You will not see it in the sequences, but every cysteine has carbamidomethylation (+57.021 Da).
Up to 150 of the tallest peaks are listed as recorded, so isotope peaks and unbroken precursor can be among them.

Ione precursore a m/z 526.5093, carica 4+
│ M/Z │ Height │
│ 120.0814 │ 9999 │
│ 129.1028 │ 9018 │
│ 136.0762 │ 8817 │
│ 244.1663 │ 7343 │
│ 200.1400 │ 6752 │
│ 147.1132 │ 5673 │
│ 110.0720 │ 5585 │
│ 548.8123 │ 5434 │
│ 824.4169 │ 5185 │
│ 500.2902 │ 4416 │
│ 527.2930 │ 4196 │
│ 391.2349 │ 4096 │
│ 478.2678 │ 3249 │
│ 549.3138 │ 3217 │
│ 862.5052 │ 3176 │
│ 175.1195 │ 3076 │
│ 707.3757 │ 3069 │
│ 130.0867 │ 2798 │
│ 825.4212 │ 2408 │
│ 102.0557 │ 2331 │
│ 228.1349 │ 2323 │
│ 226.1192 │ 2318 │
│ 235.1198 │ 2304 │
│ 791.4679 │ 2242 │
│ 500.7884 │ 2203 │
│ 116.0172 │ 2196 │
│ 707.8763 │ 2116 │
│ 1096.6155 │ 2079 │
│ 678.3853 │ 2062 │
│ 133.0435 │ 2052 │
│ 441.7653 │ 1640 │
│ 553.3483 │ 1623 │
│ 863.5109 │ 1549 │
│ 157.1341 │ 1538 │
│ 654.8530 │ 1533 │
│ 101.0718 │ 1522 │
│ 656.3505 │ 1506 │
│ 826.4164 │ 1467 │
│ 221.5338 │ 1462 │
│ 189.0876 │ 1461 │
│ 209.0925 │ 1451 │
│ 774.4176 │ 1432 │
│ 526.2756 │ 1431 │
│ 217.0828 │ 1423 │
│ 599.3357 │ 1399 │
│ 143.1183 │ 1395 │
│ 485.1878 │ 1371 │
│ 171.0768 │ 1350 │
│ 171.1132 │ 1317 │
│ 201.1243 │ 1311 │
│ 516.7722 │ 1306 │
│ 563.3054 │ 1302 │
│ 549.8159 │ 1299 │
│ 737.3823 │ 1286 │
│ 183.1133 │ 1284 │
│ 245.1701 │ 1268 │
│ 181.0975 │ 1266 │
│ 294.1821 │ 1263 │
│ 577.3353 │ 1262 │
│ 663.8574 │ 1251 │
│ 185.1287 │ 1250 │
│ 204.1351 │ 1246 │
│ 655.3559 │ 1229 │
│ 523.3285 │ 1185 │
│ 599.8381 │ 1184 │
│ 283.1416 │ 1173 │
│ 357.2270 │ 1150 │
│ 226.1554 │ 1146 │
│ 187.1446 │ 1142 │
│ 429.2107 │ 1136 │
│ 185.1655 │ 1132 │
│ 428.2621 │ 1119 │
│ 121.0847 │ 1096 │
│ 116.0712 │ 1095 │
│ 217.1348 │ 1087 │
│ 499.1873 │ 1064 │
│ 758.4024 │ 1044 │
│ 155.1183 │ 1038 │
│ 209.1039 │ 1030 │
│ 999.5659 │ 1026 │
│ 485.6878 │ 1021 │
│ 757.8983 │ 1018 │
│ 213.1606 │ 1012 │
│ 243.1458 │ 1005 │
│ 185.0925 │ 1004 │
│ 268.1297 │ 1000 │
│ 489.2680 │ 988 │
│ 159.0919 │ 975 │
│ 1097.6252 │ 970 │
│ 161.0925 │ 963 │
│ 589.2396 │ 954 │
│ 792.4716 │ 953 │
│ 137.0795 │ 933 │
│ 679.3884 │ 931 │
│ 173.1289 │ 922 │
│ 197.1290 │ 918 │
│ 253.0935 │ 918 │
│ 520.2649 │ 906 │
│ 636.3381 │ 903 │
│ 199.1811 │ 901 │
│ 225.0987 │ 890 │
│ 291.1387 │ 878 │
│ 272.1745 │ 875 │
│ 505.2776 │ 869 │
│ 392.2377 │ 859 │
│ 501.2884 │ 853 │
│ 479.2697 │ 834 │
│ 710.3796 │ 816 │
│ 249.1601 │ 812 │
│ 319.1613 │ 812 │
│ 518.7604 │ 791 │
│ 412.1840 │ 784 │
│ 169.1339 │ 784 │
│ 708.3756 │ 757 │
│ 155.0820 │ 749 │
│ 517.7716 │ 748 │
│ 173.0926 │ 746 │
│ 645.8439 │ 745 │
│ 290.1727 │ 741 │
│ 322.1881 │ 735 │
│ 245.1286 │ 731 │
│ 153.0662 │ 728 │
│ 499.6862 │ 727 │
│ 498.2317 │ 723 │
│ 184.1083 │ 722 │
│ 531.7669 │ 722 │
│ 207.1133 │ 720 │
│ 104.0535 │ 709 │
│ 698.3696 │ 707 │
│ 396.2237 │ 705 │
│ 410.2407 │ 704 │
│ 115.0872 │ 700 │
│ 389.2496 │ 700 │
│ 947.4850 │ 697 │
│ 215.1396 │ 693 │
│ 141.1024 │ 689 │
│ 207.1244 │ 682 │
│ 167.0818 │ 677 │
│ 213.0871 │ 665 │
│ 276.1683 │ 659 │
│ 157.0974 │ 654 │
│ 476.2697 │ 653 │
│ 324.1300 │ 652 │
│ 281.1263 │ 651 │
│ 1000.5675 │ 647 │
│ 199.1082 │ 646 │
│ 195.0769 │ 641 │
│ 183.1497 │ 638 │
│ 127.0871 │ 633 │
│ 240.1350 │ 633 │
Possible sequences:
  NKEGCTSETPHALTVSPFK (confidence 0.99)
Elemental formula: C90H143N25O31S
Monoisotopic mass: 2102.0103 Da
Protein: Kinesin-like protein KIF13A (KIF13A, Q9H1H9)
Location: 1439-1457
Species: Homo sapiens
Order not shown by the fragments: N1-K2, E3-G4
Fragment ions: 102.0557 is E immonium | 110.0720 is H immonium | 120.0814 is F immonium | 121.0847 is F immonium isotope | 129.1028 is y(1)-H2O | 130.0867 is y(1)-NH3 | 133.0435 is C(cam) immonium | 147.1132 is y(1) | 226.1192 is b(2)-NH3 | 243.1458 is b(2) | 294.1821 is y(2) | 322.1881 is internal HAL | 391.2349 is y(3) | 392.2377 is y(3) isotope | 412.1840 is b(4)-NH3 | 429.2107 is b(4) | 478.2678 is y(4) | 479.2697 is y(4) isotope | 500.2902 is y(9)++ | 500.7884 is y(9)++ isotope | 501.2884 is y(9)++ 2nd isotope | 548.8123 is y(10)++ | 549.3138 is y(10)++ isotope | 549.8159 is y(10)++ 2nd isotope | 577.3353 is y(5) | 589.2396 is b(5) | 599.3357 is y(11)++ | 599.8381 is y(11)++ isotope | 654.8530 is y(12)-H2O++ | 655.3559 is y(12)-H2O++ isotope | 663.8574 is y(12)++ | 678.3853 is y(6) | 679.3884 is y(6) isotope | 698.3696 is y(13)-H2O++ | 707.3757 is y(13)++ | 707.8763 is y(13)++ isotope | 708.3756 is y(13)++ 2nd isotope | 757.8983 is y(14)++ | 758.4024 is y(14)++ isotope | 791.4679 is y(7) | 792.4716 is y(7) isotope | 862.5052 is y(8) | 863.5109 is y(8) isotope | 999.5659 is y(9) | 1000.5675 is y(9) isotope | 1096.6155 is y(10) | 1097.6252 is y(10) isotope

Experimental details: Sample species: Homo sapiens. Conditions of this sample: material: bladder tissue; method: LC-MS/MS, Q Exactive HF. Protein digestion was performed with trypsin. Spectra were acquired by HCD fragmentation.